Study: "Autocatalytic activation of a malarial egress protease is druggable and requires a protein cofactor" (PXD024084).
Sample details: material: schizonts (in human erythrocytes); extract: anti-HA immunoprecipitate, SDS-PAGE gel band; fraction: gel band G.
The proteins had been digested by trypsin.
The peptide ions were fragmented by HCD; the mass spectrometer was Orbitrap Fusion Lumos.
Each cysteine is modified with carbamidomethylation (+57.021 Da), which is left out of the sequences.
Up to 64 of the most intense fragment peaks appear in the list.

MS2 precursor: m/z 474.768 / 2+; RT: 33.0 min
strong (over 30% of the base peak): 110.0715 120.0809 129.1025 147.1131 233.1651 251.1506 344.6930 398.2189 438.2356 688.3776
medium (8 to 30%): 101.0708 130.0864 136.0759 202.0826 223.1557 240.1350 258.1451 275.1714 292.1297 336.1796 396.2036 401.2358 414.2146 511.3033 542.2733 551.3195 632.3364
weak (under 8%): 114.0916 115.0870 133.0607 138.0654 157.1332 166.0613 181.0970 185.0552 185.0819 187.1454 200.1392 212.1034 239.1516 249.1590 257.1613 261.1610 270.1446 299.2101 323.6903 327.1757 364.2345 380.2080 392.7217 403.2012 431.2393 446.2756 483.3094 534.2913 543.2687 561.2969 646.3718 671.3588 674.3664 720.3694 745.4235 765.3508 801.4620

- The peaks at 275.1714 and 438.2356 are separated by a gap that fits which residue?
  Observed difference: 163.0642. Matching residue: tyrosine (Y). Residue mass: 163.0633.

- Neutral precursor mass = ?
  Take the m/z, subtract 1.00728, multiply what remains by 2, and you get 947.521 Da.

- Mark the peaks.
    147.1131 y1 +K
  275.1714 y2 +Q
  438.2356 y3 +Y
  551.3195 y4 +I
  688.3776 y5 +H
  344.6930 y5++
  801.4620 y6 +L
  401.2358 y6++
  261.1610 b2 +FL
  398.2189 b3 +H
  511.3033 b4 +I
  674.3664 b5 +Y
  129.1025 y1-H2O
  130.0864 y1-NH3
  257.1613 y2-H2O
  258.1451 y2-NH3
  534.2913 y4-NH3
  671.3588 y5-NH3
  336.1796 y5-NH3++
  392.7217 y6-NH3++
  380.2080 b3-H2O
  233.1651 a2
  483.3094 a4
  646.3718 a5
  223.1557 internal-LH-CO
  251.1506 internal-LH
  292.1297 internal-YQ
  364.2345 internal-LHI
  414.2146 internal-HIY
  542.2733 internal-HIYQ
  101.0708 immonium Q
  110.0715 immonium H
  120.0809 immonium F
  136.0759 immonium Y

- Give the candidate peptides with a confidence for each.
  FLHIYQK
P(correct): 0.99

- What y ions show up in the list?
  y1, y2, y3, y4, y5 and y6.